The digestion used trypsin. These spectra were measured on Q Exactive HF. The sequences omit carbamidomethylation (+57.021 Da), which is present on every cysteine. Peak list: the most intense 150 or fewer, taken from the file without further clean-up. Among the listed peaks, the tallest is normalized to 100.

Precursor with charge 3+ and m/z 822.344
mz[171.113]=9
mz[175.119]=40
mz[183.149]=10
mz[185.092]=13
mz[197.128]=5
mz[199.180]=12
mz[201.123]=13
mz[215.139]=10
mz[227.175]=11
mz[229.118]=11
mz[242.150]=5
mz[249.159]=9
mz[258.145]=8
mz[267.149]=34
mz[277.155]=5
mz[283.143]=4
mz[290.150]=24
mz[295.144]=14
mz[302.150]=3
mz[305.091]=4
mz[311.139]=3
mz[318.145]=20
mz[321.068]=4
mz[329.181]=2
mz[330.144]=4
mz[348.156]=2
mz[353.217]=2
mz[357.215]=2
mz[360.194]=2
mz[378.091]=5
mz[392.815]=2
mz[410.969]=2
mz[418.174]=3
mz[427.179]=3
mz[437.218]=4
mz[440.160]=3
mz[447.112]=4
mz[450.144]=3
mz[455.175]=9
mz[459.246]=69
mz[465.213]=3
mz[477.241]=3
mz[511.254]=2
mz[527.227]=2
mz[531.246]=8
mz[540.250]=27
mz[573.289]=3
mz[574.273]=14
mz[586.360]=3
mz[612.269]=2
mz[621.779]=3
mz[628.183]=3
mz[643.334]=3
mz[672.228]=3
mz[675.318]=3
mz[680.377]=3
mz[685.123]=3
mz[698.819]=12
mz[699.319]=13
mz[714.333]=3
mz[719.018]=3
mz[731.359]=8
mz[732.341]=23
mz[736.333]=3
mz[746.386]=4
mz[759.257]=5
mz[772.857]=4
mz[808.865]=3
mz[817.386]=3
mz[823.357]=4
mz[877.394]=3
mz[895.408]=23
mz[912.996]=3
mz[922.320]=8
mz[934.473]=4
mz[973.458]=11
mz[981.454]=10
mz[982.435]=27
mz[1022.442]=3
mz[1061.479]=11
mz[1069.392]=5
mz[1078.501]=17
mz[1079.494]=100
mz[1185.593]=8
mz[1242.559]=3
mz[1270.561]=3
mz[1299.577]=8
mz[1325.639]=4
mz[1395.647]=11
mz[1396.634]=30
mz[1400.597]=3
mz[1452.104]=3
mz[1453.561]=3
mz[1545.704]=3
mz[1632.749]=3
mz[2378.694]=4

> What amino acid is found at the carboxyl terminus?
That is arginine (R).

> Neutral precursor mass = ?
Neutral mass = 3 × (m/z − 1.00728) = 2464.010 Da.

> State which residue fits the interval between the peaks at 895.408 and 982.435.
The match is serine (S): gap 87.027, residue mass 87.032.

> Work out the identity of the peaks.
{"175.119": "y1 +R", "459.246": "y3 +FH", "574.273": "y4 +N[Deamidated]", "675.318": "y5 +T", "732.341": "y6 +G", "895.408": "y7 +Y", "982.435": "y8 +S", "1079.494": "y9 +P", "540.250": "y9^2", "1242.559": "y10 +Y", "621.779": "y10^2", "1299.577": "y11 +G", "1396.634": "y12 +P", "698.819": "y12^2", "295.144": "b2 +FF", "455.175": "b3 +C", "672.228": "b5 +CG", "759.257": "b6 +S", "922.320": "b7 +Y", "1069.392": "b8 +F", "714.333": "y6-18", "877.394": "y7-18", "1061.479": "y9-18", "531.246": "y9-18^2", "267.149": "a2", "427.179": "a3", "185.092": "internal-PS", "283.143": "internal-YF-28", "302.150": "internal-FPG", "305.091": "internal-CGS", "311.139": "internal-YF", "318.145": "internal-PGY", "321.068": "internal-CC", "330.144": "internal-YPS-18", "348.156": "internal-YPS", "378.091": "internal-CCG", "465.213": "internal-YFPG", "699.319": "y12^2 M+1"}

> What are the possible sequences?
FFCCGSYFPGYPSYGTN[Deamidated]FHR
Certainty: very high

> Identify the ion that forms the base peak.
What appears at m/z 1079.494 is y9, namely the last 9 residues (PSYGTNFHR), charge 1+.

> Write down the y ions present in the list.
y1, y3, y4, y5, y6, y7, y8, y9, y10, y11 and y12.

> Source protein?
Keratin associated protein 7-1 (LOC100861181, Q6R640), residues 4 to 23.